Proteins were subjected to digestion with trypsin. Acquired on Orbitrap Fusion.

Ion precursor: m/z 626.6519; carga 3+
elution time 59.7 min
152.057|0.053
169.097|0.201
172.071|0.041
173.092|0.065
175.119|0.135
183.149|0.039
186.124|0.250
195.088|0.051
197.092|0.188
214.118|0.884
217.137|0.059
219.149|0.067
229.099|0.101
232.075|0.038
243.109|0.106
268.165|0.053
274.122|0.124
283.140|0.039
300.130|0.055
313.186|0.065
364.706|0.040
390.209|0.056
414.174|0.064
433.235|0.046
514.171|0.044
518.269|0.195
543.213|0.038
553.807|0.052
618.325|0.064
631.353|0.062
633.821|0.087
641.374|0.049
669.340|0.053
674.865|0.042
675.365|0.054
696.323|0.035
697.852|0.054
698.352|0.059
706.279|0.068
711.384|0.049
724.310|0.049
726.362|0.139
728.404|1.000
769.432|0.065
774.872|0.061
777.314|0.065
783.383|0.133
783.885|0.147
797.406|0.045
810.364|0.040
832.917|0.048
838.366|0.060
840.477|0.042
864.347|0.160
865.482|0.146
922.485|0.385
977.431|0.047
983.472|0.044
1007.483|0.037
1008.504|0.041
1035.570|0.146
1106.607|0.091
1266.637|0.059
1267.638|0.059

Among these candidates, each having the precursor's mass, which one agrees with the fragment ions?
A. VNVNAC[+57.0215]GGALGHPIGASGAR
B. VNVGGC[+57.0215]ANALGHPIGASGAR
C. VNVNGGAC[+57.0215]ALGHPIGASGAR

Candidate C: VNVNGGAC[+57.0215]ALGHPIGASGAR. Matched ions (b and y): 16 for A, 16 for B and 20 for C.

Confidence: very high
Fragment assignments: 172.07 internal-NG, 175.12 y1, 186.12 a2, 195.09 internal-GH, 197.09 b2-17, 214.12 b2, 232.08 internal-AC[+57.0215], 268.17 internal-PIG, 300.13 internal-NGGA, 313.19 b3, 364.71 y8^2+, 390.21 y4, 433.24 y9^2+, 518.27 y6, 553.81 y12^2+, 631.35 y7, 633.82 y13^2+, 669.34 y14^2+, 697.85 y15^2+, 698.35 y15^2+ M+1, 711.38 y8-17, 726.36 y16^2+, 728.40 y8, 774.87 y17-17^2+, 783.38 y17^2+, 783.89 y17^2+ M+1, 832.92 y18^2+, 922.49 y10, 1035.57 y11, 1106.61 y12, 1266.64 y13, 1267.64 y13 M+1